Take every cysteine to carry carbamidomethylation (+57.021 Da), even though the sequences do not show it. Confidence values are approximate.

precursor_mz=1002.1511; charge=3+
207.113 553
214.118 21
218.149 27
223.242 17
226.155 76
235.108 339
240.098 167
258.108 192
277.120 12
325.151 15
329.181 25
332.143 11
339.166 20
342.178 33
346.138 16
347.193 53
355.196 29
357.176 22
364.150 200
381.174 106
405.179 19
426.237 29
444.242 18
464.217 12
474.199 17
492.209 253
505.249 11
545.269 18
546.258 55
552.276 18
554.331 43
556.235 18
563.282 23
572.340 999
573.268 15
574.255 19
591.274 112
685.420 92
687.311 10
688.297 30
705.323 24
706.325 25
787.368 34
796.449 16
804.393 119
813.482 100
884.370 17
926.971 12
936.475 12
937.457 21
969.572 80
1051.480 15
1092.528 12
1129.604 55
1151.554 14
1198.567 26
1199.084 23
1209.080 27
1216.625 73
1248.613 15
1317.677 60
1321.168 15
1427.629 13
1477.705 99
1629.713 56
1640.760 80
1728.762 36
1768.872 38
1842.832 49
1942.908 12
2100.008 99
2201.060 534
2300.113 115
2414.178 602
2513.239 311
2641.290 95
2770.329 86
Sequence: SFEQVNVTTETKYCTSCGVQIPKEAK
Reliability: firm, 99%
Elemental formula: C128H206N34O45S2
Calculated mass: 3003.4318 Da
Precursor error: -0.1 ppm
Backbone bonds with an ion: 19 of 25
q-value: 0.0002
Protein match: Zinc-ribbon domain-containing protein (NVIE_018880, A0A060HRI8)
Residues: 270-295
Species: Nitrososphaera viennensis
Precursor neutral mass: 3003.431 Da
Residues whose order the peaks leave open: S1-F2, T9-T11, G18-V19, P22-K23, A25-K26
Matched peaks: 572.34 [y5], 2414.18 [y21], 207.11 [a2], 2201.06 [y19], 235.11 [b2], 2513.24 [y22], 492.21 [b4], 364.15 [b3], 258.11 [internal-EQ], 240.10 [internal-EQ-H2O], 804.39 [b7], 2300.11 [y20], 591.27 [b5], 813.48 [y7], 1477.71 [y13], 2100.01 [y18], 2641.29 [y23], 685.42 [y6], 2770.33 [y24], 969.57 [y9], 1640.76 [y14], 226.16 [internal-PK], 1216.63 [y11], 1317.68 [y12], 1129.60 [y10], 347.19 [y3], 554.33 [y5-H2O], 1768.87 [y15], 787.37 [b7-NH3], 342.18 [internal-QVN], 688.30 [b6-NH3], 426.24 [internal-PKEA], 355.20 [internal-PKE], 218.15 [y2], 1198.57 [y21-H2O^2], 329.18 [y3-H2O], 705.32 [b6], 563.28 [a5], 1199.08 [y21-NH3^2], 357.18 [internal-EQV], 214.12 [internal-VN], 339.17 [internal-EQV-H2O], 405.18 [internal-FEQ], 574.26 [b5-NH3], 474.20 [b4-H2O], 796.45 [y7-NH3], 346.14 [b3-H2O], 573.27 [b5-H2O], 1321.17 [y23^2], 1248.61 [y22-NH3^2], 277.12 [internal-FE], 1092.53 [y19-NH3^2], 464.22 [a4], 332.14 [internal-TTE], 687.31 [b6-H2O]

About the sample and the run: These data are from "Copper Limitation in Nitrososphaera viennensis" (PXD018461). Biological source: Nitrososphaera viennensis EN76. Sample details: strain: EN76; material: cells; treatment: copper limitation (TETA chelator); time: 13 days; extract: TRIzol protein extract. Proteolysis was carried out with trypsin. Measurements were performed with Q Exactive Plus as the instrument. Fragments with a clear isotope pattern were recalculated as singly charged ions.